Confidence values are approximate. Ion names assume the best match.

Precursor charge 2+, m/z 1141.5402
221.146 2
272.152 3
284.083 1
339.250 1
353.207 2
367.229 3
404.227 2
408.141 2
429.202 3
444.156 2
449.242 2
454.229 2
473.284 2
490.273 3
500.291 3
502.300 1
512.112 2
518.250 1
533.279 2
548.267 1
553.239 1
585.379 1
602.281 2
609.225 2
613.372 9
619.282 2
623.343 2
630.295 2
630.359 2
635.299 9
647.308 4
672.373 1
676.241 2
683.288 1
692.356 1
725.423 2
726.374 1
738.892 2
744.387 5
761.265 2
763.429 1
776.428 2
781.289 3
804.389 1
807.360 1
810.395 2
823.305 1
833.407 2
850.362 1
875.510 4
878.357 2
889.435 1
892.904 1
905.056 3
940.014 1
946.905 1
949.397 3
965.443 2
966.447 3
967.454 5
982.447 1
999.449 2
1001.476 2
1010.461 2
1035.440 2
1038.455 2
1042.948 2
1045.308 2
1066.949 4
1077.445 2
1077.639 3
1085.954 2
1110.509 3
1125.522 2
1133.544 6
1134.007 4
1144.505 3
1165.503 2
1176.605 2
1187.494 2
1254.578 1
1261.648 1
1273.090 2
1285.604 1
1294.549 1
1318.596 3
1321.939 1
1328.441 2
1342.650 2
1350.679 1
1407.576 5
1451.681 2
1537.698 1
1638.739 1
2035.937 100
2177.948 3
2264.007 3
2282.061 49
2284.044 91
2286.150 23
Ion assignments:
- y7, 804.389
- y9 +AC[Carbamidomethyl], 1035.440
- y13, 1407.576
- y19, 2035.937
- b5, 500.291
- b6 +I, 613.372
- b7 +Y, 776.428
- b8 +V, 875.510
- b11 +DEG, 1176.605
- y5-NH3, 602.281
- a6, 585.379
Best candidate: FVPGVIYVDEGAAC[Carbamidomethyl]GQSLEDR
Estimated probability: 90%
Calculated monoisotopic mass: 2281.0685 Da
Precursor mass error: -1.2 ppm
Bonds covered: 8 of 20
Protein: Cytoplasmic tRNA 2-thiolation protein 2 (Ctu2, Q3U308)
Residues: 106-126
Protein's organism: Mus musculus
Precursor neutral mass: 2281.066 Da

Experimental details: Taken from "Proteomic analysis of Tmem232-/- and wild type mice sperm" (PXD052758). The analysed material came from Mus musculus. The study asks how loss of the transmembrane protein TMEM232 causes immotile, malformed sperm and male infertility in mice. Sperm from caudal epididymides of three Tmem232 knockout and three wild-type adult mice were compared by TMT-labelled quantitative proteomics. Experimental condition: material: sperm from caudal epididymis; time: 8 weeks old; multiplexed genotypes: Tmem232 knockout and wild type. Protease used: trypsin. Mass spectrometer used: timsTOF Pro. Peaks come from MaxQuant's processed lists, in which most multiply charged fragments are given as 1+.